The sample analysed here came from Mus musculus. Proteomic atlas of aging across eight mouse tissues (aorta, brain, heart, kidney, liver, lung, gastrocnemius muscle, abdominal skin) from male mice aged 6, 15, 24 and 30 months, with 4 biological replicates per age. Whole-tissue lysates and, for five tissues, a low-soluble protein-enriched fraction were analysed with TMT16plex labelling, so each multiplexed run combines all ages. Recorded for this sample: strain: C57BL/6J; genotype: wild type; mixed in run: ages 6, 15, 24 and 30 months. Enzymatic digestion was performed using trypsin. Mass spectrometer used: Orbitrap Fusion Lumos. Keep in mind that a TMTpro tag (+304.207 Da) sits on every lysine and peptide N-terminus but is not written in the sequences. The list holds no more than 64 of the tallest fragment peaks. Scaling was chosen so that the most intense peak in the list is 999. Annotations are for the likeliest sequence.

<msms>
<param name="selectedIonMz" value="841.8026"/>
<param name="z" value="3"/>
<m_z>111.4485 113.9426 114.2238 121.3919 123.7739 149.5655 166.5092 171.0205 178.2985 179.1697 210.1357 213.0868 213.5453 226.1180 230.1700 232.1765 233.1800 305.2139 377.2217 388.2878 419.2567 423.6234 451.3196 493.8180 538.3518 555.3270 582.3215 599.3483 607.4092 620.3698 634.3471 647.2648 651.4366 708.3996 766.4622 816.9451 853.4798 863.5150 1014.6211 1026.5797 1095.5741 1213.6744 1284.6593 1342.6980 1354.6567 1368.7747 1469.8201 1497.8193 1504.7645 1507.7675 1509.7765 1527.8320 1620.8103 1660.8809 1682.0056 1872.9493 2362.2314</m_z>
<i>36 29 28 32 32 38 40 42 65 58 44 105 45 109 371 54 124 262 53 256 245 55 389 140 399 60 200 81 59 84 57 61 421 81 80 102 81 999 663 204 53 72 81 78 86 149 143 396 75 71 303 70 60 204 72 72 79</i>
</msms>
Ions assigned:
y1	451.3196
y2	538.3518
y3	651.4366
y4	766.4622
y5	863.5150
y6	1026.5797
y8	1284.6593
y10	1509.7765
b1	419.2567
b2	582.3215
b3	1014.6211
b5(2+)	620.3698
b6	1368.7747
b7	1497.8193
b8	1660.8809
b10	1872.9493
a7	1469.8201
PD internal	213.0868
PQ internal	226.1180
PQEEY internal	647.2648
cleaved tag	305.2139
First choice: NYKPQEEYPDLSK
Estimated probability: 99%
Chemical formula: C96[13C]21H182N20[15N]6O34
Calculated monoisotopic mass: 2522.3838 Da
Explained intensity: 67%
Backbone bonds with an ion: 11 of 12
Species: Mus musculus
Precursor neutral mass: 2522.386 Da
Order not fixed by the main ion series: P4-Q5